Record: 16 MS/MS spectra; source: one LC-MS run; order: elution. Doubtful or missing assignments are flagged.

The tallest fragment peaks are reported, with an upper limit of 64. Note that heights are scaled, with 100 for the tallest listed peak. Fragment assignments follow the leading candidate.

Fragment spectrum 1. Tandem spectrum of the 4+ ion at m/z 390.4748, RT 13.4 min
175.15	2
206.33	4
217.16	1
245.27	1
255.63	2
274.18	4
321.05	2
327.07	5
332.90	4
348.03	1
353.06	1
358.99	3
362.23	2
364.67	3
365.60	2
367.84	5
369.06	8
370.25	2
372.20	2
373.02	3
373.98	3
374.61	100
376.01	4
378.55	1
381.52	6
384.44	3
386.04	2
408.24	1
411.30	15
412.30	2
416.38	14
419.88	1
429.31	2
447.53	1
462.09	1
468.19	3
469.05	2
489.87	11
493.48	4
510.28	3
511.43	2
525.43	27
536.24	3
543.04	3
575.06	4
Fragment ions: 274.18 = y2; 411.30 = y3; 510.28 = y4; 364.67 = y6(2+); 416.38 = b3(2+); 489.87 = b4(2+); 525.43 = b5(2+); 412.30 = y3 isotope
Proposed sequence: [TMT6plex]-K[TMT6plex]EDM[Oxidation]AVHVR, high, 99%

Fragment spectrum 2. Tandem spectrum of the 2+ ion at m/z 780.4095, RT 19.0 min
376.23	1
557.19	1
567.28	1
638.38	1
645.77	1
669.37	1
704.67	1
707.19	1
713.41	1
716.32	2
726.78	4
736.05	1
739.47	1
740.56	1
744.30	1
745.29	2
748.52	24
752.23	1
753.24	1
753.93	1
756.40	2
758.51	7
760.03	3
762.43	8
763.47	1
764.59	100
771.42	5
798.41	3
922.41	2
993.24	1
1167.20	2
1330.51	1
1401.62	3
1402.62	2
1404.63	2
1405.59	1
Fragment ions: 762.43 = y5; 798.41 = b5; 745.29 = y5-NH3; 771.42 = prec-H2O(2+); 763.47 = y5 isotope
Proposed sequence: [TMT6plex]-YSSAC[Carbamidomethyl]PSTTK[TMT6plex], fairly high, 90%

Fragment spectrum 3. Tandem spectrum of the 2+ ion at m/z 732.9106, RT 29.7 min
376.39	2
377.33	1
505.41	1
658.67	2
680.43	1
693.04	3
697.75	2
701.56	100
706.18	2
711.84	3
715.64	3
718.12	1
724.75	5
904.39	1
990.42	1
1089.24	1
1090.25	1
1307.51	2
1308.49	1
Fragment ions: 376.39 = y1; 505.41 = y2
Proposed sequence: [TMT6plex]-M[Oxidation]VQLNEEK[TMT6plex], fairly high, 90%

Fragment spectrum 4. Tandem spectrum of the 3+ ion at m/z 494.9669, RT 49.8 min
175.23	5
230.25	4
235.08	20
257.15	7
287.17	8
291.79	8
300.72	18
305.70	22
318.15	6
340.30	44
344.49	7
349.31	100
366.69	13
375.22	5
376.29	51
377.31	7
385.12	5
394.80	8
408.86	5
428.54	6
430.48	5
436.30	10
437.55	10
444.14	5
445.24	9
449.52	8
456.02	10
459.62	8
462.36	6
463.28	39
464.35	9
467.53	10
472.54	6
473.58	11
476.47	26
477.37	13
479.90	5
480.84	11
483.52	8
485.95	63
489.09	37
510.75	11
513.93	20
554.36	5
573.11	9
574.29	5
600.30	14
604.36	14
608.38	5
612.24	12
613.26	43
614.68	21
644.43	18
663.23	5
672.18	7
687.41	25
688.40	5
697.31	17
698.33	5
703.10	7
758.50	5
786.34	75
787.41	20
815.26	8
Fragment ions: 376.29 = y1; 463.28 = y2; 600.30 = y3; 300.72 = y3(2+); 697.31 = y4; 349.31 = y4(2+); 687.41 = b5; 786.34 = b6; 510.75 = b8(2+); 554.36 = b9(2+); 445.24 = y2-H2O; 612.24 = b4-H2O; 489.09 = prec-H2O(3+); 377.31 = y1 isotope; 464.35 = y2 isotope; 688.40 = b5 isotope; 698.33 = y4 isotope; 787.41 = b6 isotope
Proposed sequence: [TMT6plex]-VIGMGVPHSK[TMT6plex], fairly high, 95%

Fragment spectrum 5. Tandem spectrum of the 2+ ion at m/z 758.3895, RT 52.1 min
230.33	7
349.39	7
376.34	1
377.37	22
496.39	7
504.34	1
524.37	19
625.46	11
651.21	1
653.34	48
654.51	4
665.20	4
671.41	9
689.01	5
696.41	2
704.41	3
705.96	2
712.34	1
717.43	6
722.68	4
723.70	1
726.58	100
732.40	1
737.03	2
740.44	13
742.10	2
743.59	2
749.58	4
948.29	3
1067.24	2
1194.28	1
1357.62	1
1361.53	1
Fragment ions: 349.39 = y5(2+); 732.40 = b5; 948.29 = b7; 704.41 = a5; 749.58 = prec-H2O(2+)
Proposed sequence: [TMT6plex]-SSTNLSEFVM[Oxidation]R, fairly high, 90%

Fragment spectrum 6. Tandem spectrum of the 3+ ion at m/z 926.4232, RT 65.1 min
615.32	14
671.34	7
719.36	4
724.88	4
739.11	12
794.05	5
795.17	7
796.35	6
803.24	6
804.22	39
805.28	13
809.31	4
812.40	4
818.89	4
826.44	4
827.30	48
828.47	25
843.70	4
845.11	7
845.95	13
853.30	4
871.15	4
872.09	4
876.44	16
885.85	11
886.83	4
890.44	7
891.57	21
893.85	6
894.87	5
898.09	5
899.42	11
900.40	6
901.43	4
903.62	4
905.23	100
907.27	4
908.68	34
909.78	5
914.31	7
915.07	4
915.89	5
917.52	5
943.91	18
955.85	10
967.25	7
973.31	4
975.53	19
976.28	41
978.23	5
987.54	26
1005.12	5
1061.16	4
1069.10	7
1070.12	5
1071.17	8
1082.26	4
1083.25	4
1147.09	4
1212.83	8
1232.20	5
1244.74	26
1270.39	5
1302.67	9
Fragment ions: 804.22 = y8; 976.28 = y18(2+); 615.32 = b3; 827.30 = b5; 1270.39 = b9; 987.54 = b15(2+); 1244.74 = b21(2+); 845.95 = b13-H2O(2+); 805.28 = y8 isotope; 828.47 = b5 isotope
Proposed sequence: [TMT6plex]-WAQPDPM[Oxidation]AQAGFYHQPASSGDDR, fairly high, 90%

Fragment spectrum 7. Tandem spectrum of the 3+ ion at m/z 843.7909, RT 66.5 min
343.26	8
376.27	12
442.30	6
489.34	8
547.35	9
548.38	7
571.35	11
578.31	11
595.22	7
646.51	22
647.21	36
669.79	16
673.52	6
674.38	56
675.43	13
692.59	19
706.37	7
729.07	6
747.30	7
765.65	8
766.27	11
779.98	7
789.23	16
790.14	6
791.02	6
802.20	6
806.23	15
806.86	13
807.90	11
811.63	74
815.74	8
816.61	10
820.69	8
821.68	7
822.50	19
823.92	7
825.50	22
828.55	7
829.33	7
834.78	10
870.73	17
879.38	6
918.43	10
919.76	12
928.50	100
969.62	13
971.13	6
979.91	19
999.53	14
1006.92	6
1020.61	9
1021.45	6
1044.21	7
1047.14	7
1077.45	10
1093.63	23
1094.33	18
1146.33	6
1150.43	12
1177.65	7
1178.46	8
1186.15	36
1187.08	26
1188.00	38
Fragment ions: 376.27 = y1; 489.34 = y2; 674.38 = y4; 789.23 = y5; 918.43 = y6; 766.27 = y11(2+); 979.91 = y15(2+); 1094.33 = y17(2+); 343.26 = b1; 442.30 = b2; 571.35 = b3; 999.53 = b7; 578.31 = b8(2+); 692.59 = b10(2+); 806.23 = b12(2+); 928.50 = b14(2+); 1077.45 = b17(2+); 971.13 = y15-H2O(2+); 870.73 = b6 or b13(2+); 675.43 = y4 isotope; 790.14 = y5 isotope
Proposed sequence: [TMT6plex]-IVENGQERVEVEEDGQLK[TMT6plex], high, 99%

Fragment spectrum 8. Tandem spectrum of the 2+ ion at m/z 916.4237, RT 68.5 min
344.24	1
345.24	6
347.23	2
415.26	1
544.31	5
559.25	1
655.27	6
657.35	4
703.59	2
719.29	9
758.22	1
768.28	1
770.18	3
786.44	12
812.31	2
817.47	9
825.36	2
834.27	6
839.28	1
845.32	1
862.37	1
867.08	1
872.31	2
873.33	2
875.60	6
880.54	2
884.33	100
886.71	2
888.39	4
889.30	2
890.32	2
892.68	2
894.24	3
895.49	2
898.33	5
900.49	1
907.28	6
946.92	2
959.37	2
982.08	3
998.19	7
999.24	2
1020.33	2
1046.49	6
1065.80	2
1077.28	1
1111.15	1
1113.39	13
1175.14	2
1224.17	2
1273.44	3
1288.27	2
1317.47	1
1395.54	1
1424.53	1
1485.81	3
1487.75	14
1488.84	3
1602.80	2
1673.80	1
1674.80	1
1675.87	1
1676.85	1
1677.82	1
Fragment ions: 719.29 = y5; 834.27 = y6; 1046.49 = y8; 544.31 = b3; 657.35 = b4; 786.44 = b5; 1113.39 = b8; 817.47 = y6-NH3; 907.28 = prec-H2O(2+)
Proposed sequence: [TMT6plex]-NAEIEPDDYFM[Oxidation]SR, high, 99%

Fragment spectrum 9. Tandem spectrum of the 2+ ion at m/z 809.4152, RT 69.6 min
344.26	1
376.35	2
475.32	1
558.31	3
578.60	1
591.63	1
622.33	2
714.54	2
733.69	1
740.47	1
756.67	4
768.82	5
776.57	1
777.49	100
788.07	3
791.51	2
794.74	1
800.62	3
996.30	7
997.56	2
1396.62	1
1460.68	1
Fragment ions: 376.35 = y1; 344.26 = b1; 475.32 = b2; 622.33 = b3; 800.62 = prec-H2O(2+)
Proposed sequence: [TMT6plex]-NMM[Oxidation]PSSFAMK[TMT6plex], medium, 80%; alternatively [TMT6plex]-NM[Oxidation]MPSSFAMK[TMT6plex], very low, 10%
These differ only in where the modification sits.

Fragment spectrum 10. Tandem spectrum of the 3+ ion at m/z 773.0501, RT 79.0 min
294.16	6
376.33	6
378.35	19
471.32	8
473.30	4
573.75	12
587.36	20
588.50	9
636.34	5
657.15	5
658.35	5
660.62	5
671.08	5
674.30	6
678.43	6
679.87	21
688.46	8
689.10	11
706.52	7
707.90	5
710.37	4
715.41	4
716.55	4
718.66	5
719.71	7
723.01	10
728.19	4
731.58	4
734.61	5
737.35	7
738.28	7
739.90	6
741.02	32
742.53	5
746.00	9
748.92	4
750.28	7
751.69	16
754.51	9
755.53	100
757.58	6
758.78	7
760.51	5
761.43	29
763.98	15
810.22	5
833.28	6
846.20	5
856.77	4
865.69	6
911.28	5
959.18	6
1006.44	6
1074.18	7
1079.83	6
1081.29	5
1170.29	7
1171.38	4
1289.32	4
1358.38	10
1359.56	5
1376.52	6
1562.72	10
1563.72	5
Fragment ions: 376.33 = y1; 587.36 = y3; 294.16 = y3(2+); 658.35 = y4; 755.53 = y5; 378.35 = y5(2+); 674.30 = b4; 846.20 = b6; 1376.52 = b11; 689.10 = b11(2+); 1562.72 = b12; 473.30 = y2-NH3; 737.35 = y5-H2O; 636.34 = b10-H2O(2+); 679.87 = y10(2+) or b11-H2O(2+); 1358.38 = y10 or b11-H2O; 1563.72 = b12 isotope
Proposed sequence: [TMT6plex]-AEDEGDLDTNSWPAPNK[TMT6plex], high, 99%

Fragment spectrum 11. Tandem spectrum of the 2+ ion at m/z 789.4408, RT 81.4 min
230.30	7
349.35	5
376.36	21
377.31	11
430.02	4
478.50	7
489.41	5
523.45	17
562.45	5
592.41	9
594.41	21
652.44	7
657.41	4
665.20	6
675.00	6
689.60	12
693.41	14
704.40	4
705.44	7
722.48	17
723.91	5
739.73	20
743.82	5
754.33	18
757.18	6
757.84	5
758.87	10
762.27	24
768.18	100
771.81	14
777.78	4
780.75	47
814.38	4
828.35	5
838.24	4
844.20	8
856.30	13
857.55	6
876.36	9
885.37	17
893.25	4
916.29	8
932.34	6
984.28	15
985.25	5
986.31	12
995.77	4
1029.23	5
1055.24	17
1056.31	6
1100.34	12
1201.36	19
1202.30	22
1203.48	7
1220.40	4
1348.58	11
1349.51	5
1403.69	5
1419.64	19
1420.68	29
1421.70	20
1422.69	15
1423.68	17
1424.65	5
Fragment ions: 376.36 = y1; 523.45 = y2; 594.41 = y3; 722.48 = y4; 885.37 = y5; 986.31 = y6; 1100.34 = y7; 1201.36 = y8; 693.41 = b4; 856.30 = b5; 984.28 = b6; 1055.24 = b7; 1202.30 = b8; 838.24 = b5-H2O; 665.20 = a4; 828.35 = a5; 592.41 = b3 or y8-H2O(2+); 780.75 = prec-H2O(2+); 985.25 = b6 isotope; 1056.31 = b7 isotope; 1203.48 = b8 isotope
Proposed sequence: [TMT6plex]-FTNTYQAFK[TMT6plex], high, 99%

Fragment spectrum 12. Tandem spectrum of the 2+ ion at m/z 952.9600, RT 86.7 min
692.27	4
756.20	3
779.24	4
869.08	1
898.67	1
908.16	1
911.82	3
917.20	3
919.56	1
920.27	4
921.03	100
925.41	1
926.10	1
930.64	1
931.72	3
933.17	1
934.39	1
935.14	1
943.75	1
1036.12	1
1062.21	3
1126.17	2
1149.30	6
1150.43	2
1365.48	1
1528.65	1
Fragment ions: 779.24 = y7; 1149.30 = y10; 756.20 = b4; 1126.17 = b7; 1150.43 = y10 isotope
Proposed sequence: [TMT6plex]-M[Oxidation]YTDIQEPMFSAAR, fairly high, 90%

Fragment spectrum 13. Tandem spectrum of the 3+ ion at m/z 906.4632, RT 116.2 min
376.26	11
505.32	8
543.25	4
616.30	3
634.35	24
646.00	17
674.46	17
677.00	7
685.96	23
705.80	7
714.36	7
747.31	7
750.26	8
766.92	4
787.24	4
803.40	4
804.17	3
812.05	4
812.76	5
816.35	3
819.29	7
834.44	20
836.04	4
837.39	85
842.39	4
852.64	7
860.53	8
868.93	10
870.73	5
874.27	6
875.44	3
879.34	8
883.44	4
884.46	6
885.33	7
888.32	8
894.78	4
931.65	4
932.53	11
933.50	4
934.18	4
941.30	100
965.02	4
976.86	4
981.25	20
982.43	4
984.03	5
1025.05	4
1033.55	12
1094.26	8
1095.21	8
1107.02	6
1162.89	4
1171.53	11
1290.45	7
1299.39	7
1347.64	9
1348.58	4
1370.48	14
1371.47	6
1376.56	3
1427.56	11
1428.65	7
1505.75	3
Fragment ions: 376.26 = y1; 505.32 = y2; 634.35 = y3; 747.31 = y4; 834.44 = y5; 981.25 = y6; 1094.26 = y7; 646.00 = y9(2+); 1347.64 = y10; 674.46 = y10(2+); 766.92 = y12(2+); 941.30 = y16(2+); 750.26 = b4; 837.39 = b5; 1299.39 = b10; 1370.48 = b11; 685.96 = b11(2+); 1427.56 = b12; 714.36 = b12(2+); 868.93 = b15(2+); 616.30 = y3-H2O; 816.35 = y5-H2O; 819.29 = b5-H2O; 1033.55 = b18-H2O(2+); 1171.53 = b20(2+) or y20-H2O(2+); 982.43 = y6 isotope; 1348.58 = y10 isotope; 1371.47 = b11 isotope; 1428.65 = b12 isotope
Proposed sequence: [TMT6plex]-QMNM[Oxidation]SPPPGNAGPVIM[Oxidation]SIEEK[TMT6plex], low, 60%; alternatively [TMT6plex]-QM[Oxidation]NMSPPPGNAGPVIM[Oxidation]SIEEK[TMT6plex], low, 40%
These differ only in where the modification sits.

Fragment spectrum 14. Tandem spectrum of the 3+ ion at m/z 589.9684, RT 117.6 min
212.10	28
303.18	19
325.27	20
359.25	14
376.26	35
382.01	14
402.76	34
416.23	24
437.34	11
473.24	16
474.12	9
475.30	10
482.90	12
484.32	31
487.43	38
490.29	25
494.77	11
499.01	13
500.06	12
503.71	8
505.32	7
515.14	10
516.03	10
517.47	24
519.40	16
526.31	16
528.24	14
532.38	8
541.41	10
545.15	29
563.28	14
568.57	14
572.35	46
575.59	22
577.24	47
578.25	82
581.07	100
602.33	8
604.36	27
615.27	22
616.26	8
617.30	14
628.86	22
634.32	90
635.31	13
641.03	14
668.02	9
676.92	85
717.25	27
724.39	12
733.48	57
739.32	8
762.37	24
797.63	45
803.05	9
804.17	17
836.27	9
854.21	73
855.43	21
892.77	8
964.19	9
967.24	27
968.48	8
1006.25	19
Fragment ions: 303.18 = y2; 416.23 = y3; 487.43 = y4; 615.27 = y5; 762.37 = y6; 382.01 = y6(2+); 482.90 = y8(2+); 526.31 = y9(2+); 604.36 = b3; 717.25 = b4; 1006.25 = b7; 503.71 = b7(2+); 577.24 = b8(2+); 676.92 = b10(2+); 733.48 = b11(2+); 797.63 = b12(2+); 437.34 = b6-H2O(2+); 668.02 = b10-H2O(2+); 616.26 = y5 isotope
Proposed sequence: [TMT6plex]-MDQLSSDFQALQR, fairly high, 90%

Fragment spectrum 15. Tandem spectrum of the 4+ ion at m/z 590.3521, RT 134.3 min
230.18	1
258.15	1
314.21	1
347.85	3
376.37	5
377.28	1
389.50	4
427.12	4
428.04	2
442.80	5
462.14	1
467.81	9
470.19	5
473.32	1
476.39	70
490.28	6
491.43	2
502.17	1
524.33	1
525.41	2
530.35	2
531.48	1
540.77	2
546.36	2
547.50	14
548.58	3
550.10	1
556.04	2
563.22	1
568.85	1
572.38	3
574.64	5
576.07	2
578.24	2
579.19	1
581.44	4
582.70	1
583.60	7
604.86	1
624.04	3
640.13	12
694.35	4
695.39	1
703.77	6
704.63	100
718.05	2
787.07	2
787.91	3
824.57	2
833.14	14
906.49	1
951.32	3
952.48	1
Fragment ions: 376.37 = y1; 490.28 = y2; 547.50 = y3; 694.35 = y4; 347.85 = y4(2+); 951.32 = y6; 476.39 = y6(2+); 540.77 = y7(2+); 442.80 = b4(2+); 583.60 = b7(2+); 640.13 = b8(2+); 704.63 = b9(2+); 833.14 = b11(2+); 377.28 = y1 isotope; 491.43 = y2 isotope; 548.58 = y3 isotope; 695.39 = y4 isotope; 952.48 = y6 isotope
Proposed sequence: [TMT6plex]-TVPK[TMT6plex]PIALEPC[Carbamidomethyl]FGNK[TMT6plex], high, 99%

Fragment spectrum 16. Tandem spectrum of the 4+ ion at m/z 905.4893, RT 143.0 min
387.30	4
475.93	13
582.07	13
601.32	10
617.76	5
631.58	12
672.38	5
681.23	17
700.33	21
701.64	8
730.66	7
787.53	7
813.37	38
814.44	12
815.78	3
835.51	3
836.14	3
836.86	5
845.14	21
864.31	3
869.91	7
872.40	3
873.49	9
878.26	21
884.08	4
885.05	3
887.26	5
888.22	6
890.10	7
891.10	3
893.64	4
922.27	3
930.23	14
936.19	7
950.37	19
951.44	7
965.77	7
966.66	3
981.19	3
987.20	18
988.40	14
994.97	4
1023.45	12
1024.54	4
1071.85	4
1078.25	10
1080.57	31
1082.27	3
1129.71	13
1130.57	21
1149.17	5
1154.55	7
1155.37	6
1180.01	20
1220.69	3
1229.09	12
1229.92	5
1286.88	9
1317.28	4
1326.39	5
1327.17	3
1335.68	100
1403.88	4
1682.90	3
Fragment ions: 387.30 = y3; 987.20 = y9; 994.97 = y16(2+); 1023.45 = y17(2+); 1080.57 = y18(2+); 1130.57 = y19(2+); 1180.01 = y20(2+); 1229.09 = y21(2+); 1286.88 = y22(2+); 1335.68 = y23(2+); 1403.88 = y24(2+); 936.19 = y24(3+); 601.32 = b4; 700.33 = b5; 813.37 = b6; 950.37 = b7; 475.93 = b7(2+); 582.07 = b9(2+); 631.58 = b10(2+); 681.23 = b11(2+); 787.53 = b13(2+); 878.26 = b21(3+); 1078.25 = b27(3+); 872.40 = y8-H2O; 930.23 = y24-H2O(3+); 814.44 = b6 isotope; 951.44 = b7 isotope
Proposed sequence: [TMT6plex]-SLGNVIHPDVVVNGGQDQSK[TMT6plex]EPPYGADVLR, high, 99%

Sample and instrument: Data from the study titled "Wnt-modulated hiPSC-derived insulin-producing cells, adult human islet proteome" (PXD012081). The biological material was derived from Homo sapiens. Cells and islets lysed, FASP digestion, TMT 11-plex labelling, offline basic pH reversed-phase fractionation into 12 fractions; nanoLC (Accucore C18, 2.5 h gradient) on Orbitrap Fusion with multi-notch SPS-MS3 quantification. The sample: run type: fraction series; material: hiPSC-derived pancreatic endocrine cells and adult pancreatic islets (mixed in TMT pool); extract: basic pH reversed-phase peptide fraction. Proteolysis was carried out with trypsin. Fragment spectra were generated by CID and measured on Orbitrap Fusion. Fragments were measured at unit resolution, so match them within 0.5 m/z.